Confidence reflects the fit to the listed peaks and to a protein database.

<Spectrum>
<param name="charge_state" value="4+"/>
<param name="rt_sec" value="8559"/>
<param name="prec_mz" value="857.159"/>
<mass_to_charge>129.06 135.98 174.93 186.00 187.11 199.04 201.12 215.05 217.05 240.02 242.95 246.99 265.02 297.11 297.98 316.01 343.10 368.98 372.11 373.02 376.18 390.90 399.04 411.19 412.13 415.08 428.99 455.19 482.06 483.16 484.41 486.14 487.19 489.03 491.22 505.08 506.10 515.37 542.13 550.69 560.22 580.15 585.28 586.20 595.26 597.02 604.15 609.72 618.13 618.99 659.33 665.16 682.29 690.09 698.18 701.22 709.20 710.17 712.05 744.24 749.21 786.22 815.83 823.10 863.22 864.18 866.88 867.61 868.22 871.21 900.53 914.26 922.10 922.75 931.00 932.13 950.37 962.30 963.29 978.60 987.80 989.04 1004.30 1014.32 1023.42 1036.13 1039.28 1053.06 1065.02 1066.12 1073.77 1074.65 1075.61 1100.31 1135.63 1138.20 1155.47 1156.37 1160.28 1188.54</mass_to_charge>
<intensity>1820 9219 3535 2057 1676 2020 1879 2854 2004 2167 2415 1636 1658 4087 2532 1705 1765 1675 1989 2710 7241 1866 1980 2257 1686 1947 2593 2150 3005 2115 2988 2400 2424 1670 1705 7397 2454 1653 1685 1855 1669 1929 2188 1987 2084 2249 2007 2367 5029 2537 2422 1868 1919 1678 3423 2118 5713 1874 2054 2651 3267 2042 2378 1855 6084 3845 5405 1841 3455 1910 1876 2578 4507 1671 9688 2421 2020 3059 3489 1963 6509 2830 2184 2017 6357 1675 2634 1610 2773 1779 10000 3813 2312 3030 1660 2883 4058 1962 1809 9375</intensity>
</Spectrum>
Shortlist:
- EGQNANM[Oxidation]ENLYTALQSIDRGEIVNMLEGSGR (secure)
Modifications: oxidation on M7 | Matched intensity: 39% | Bond coverage: 15 of 30 | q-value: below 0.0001 | Observed mass: 3424.607 Da | Order not fixed by the main ion series: E1-N4, A5-N9, Y11-T12, S16-D18, R19-I22, G28-G30
Fragment ions: imm. Y = 135.98, y1 = 174.93, y4 = 376.18, b4 = 428.99, b5-H2O or y9++ = 482.06, y5 = 505.08, y5 isotope = 506.10, y6 = 618.13, y6 isotope = 618.99, y13++ = 709.20, y7 = 749.21, y8 = 863.22, y8 isotope = 864.18, y16++ = 866.88, y17++ = 931.00, y9 = 962.30, y18++ = 987.80, b9 = 1004.30, y19++ = 1023.42, y20++ or b19-H2O++ = 1073.77, b10-NH3 = 1100.31, y21++ = 1155.47

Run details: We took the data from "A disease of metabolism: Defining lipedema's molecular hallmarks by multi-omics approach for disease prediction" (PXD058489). The sample was prepared from Homo sapiens. Conditions of this sample: run type: fraction series; material: subcutaneous adipose tissue; fraction: gel slice 1. Digestion: trypsin. Acquisition instrument: Orbitrap Fusion Lumos. The fragment scans are low resolution (about ±0.5 m/z).